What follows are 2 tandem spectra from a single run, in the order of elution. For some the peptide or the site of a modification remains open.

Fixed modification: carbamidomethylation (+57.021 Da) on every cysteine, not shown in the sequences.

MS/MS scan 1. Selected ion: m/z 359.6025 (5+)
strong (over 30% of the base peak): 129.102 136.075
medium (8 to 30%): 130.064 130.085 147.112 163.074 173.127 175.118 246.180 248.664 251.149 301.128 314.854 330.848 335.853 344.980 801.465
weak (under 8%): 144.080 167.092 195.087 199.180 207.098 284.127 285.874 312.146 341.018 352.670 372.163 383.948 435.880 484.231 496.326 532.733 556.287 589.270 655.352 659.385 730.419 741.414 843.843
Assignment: LLKEN[Deamidated]GHTVAAYHLVK
Posterior probability: 90%
Modified residues: deamidation on N5 | Matched intensity: 51% | Precursor neutral mass: 1792.976 Da | Residues whose order the peaks leave open: L1-V9, H13-L14
Fragment matches: 129.10 [y1-18], 130.09 [y1-17], 136.08 [Y immonium], 147.11 [y1], 199.18 [a2], 246.18 [y2], 248.66 [y4(2+)], 372.16 [int(AYH)], 496.33 [y4], 659.39 [y5], 730.42 [y6], 801.47 [y7]

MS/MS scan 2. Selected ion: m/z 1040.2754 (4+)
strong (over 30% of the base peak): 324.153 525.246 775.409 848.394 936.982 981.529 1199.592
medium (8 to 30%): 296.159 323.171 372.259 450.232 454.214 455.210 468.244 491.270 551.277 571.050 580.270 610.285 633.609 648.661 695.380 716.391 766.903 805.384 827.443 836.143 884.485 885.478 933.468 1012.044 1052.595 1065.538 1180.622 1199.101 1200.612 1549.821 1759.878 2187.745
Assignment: SLDGINNLKPQPPQEQPPMQAPPEPPTATTPPATENPKK as its M+2 isotope
Posterior probability: 45%
Could also be: SLDGINNLKPQPPQEQPPMQ[Deamidated]APPEPPTATTPPATENPKK as its M+1 isotope, 10%
Deamidation and a 13C precursor both add about 1 Da.
Precursor neutral mass: 4157.072 Da (M+2 peak)
Fragment matches (top candidate): 296.16 [int(PPT)], 323.17 [int(PQP)], 324.15 [int(PPE)], 372.26 [y3], 468.24 [b5-18], 491.27 [y9(2+)], 525.25 [int(PPMQA)], 580.27 [int(PPQEQ)], 648.66 [y19(3+)], 716.39 [y6], 766.90 [y15-17(2+)], 775.41 [y15(2+)], 884.49 [y8], 936.98 [y18(2+)], 981.53 [y9], 1065.54 [y10-17], 1180.62 [b11], 1199.10 [y23(2+)], 1199.59 [y23(2+)+i], 1549.82 [y15], 1759.88 [b16]

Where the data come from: Sample from Nitrospira moscoviensis. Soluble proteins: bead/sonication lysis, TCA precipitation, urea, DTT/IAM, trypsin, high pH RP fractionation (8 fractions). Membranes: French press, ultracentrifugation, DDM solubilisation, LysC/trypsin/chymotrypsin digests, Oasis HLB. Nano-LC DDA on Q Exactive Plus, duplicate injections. The digesting enzyme was trypsin.